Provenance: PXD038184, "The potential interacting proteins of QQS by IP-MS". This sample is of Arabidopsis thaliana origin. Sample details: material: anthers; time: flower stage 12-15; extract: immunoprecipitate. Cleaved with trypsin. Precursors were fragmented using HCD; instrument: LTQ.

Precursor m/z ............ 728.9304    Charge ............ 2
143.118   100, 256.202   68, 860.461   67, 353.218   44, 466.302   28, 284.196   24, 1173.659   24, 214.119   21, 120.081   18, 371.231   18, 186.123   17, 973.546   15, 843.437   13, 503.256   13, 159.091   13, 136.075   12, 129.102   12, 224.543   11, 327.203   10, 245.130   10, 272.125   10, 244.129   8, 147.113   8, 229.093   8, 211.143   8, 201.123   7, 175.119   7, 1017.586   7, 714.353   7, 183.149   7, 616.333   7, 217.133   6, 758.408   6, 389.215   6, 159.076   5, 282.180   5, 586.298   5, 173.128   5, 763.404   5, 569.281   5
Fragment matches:
| m/z | ion |
|---|---|
| 147.113 | y1 +K |
| 389.215 | y3 +NQ |
| 503.256 | y4 +N |
| 616.333 | y5 +L |
| 763.404 | y6 +F |
| 860.461 | y7 +P |
| 973.546 | y8 +L |
| 1173.659 | y10 +SL |
| 284.196 | b2 +(+57.02)-IL |
| 371.231 | b3 +S |
| 129.102 | y1-H2O |
| 843.437 | y7-NH3 |
| 353.218 | b3-H2O |
| 466.302 | b4-H2O |
| 143.118 | a1 |
| 256.202 | a2 |
| 173.128 | int. LS-CO |
| 183.149 | int. LP-CO |
| 201.123 | int. LS |
| 211.143 | int. LP |
| 217.133 | int. PF-CO |
| 229.093 | int. NN |
| 245.130 | int. PF |
| 586.298 | int. PFLNN |
| 714.353 | int. PFLNNQ |
| 120.081 | F immonium |
Candidate: (+57.02)-ILSLLPFLNNQK
ID confidence: 70%
Measured neutral mass: 1455.846 Da